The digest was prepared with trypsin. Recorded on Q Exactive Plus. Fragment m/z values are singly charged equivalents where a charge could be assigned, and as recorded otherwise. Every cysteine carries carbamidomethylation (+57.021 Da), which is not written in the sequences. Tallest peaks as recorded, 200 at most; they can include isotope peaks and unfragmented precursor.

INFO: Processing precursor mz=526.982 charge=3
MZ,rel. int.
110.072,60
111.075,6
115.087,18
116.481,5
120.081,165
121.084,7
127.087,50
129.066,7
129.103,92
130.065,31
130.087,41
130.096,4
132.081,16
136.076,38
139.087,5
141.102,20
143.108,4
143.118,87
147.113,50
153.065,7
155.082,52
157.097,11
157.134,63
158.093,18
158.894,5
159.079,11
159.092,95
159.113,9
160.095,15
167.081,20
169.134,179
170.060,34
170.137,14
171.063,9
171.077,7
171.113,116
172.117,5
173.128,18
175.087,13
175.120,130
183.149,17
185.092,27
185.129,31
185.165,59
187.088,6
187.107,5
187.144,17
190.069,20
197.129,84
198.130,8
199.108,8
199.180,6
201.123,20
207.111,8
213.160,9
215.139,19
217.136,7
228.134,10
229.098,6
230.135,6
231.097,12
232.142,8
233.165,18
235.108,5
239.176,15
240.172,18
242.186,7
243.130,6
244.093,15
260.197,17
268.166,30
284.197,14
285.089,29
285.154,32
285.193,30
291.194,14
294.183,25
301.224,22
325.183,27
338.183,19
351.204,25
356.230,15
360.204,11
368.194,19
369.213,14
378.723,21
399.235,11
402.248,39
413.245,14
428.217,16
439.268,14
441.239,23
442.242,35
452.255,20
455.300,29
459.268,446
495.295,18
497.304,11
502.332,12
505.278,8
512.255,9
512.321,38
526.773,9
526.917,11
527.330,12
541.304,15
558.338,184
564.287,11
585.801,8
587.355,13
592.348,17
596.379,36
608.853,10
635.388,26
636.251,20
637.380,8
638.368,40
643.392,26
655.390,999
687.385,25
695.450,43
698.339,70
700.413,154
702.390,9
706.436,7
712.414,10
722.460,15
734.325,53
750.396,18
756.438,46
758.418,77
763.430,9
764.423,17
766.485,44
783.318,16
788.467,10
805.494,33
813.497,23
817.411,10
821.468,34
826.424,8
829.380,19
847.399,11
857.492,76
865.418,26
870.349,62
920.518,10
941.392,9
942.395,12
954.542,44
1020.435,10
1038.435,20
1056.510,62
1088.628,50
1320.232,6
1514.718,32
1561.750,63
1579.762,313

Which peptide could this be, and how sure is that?
- VAIK[Carbamyl]GPLTTPVGGGIR: 0.90

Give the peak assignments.
y1 175.120
y4 402.248
y5 459.268
y5(2+) 230.135
y6 558.338
y7 655.390
y8 756.438
y8(2+) 378.723
y9 857.492
b2 171.113
b3 284.197
b4 455.300
b5 512.321
b7 722.460
y1-17 158.093
y5-17 442.242
y7-17 638.368
b5-17 495.295
b6-17 592.348
b8-18 805.494
b13-18(2+) 608.853
a2 143.118
int. GP-28 127.087
int. VG-28 129.103
int. GP 155.082
int. VG 157.097
int. AI-28 157.134
int. PV-28 169.134
int. AI 185.129
int. LT-28 187.144
int. PV 197.129
int. TP 199.108
int. LT 215.139
int. GGI 228.134
int. GPL 268.166
int. GGGI 285.154
int. IK[Carbamyl] 285.193
int. AIK[Carbamyl] 356.230
int. PVGGG 368.194
int. GPLT 369.213
int. IK[Carbamyl]GP 439.268
int. PV-28 13C 170.137
b2 13C 172.117
int. PV 13C 198.130

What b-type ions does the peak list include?
b2, b3, b4, b5 and b7.

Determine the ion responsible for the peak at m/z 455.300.
The peak at m/z 455.300 is assigned to b4, which represents the first 4 residues (VAIK), charge 1+.

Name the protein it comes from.
Isocitrate dehydrogenase [NADP] (WP5S18C02_19170, A0A6S5JJM7), residues 97 to 112; it is shared, with other genes numbering 6.

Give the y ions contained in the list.
y1, y4, y5, y6, y7, y8 and y9.